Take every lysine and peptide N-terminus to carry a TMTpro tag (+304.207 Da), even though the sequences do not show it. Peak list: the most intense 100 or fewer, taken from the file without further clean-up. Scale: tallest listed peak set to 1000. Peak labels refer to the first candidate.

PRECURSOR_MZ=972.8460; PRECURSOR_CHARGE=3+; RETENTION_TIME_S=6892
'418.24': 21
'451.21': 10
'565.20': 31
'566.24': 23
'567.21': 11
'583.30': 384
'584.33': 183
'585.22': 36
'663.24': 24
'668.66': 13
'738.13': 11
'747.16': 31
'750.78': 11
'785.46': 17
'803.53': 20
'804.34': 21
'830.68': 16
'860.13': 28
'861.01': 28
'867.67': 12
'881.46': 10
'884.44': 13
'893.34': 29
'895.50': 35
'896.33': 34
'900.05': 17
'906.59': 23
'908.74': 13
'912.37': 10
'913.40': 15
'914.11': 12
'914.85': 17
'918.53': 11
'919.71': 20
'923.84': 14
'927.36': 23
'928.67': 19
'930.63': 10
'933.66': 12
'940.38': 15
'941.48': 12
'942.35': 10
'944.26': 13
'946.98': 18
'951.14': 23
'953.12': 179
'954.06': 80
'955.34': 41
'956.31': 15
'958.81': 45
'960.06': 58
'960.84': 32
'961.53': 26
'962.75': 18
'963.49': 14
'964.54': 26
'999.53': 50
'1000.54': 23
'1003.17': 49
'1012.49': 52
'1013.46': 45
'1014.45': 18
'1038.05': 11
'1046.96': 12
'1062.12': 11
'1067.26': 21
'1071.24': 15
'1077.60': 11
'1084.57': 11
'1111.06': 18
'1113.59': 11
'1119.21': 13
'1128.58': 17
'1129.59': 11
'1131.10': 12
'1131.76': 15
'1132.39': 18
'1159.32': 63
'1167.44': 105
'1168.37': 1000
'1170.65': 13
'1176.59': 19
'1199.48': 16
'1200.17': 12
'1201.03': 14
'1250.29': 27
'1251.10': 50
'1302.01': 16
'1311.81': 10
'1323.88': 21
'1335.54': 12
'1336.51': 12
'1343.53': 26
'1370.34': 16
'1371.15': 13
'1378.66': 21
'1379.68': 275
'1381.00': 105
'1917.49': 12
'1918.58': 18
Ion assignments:
| m/z | ion |
|---|---|
| 583.30 | y5 |
| 1012.49 | y9 |
| 1250.29 | y22++ |
| 418.24 | b1 +I |
| 999.53 | b6 |
| 803.53 | b11++ |
| 860.13 | b12++ +I |
| 953.12 | b14++ +AD |
| 1167.44 | b18++ |
| 565.20 | y5-H2O |
| 584.33 | y5 isotope |
| 1000.54 | b6 isotope |
First choice: ITHEVDELTQIIADVSQDPTLPR + a sodium ion in place of a proton (+21.982 Da) (site open)
Assignment confidence: probable
Other candidates: none
Source protein: DNA-directed RNA polymerase II subunit RPB9 (Polr2i, P60898) | Residues: 58-80

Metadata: Species of origin: Mus musculus. Sample details: strain: E14 embryonic stem cells, DPY30-mAID; material: cells; extract: immunoprecipitate; mixed conditions: vehicle (DMSO) 0 h and auxin 8 h; anti-RNA polymerase II and IgG control pull-downs. enzyme=trypsin. Acquisition details: instrument Orbitrap Fusion Lumos, fragmentation CID. Fragment tolerance: 0.5 m/z.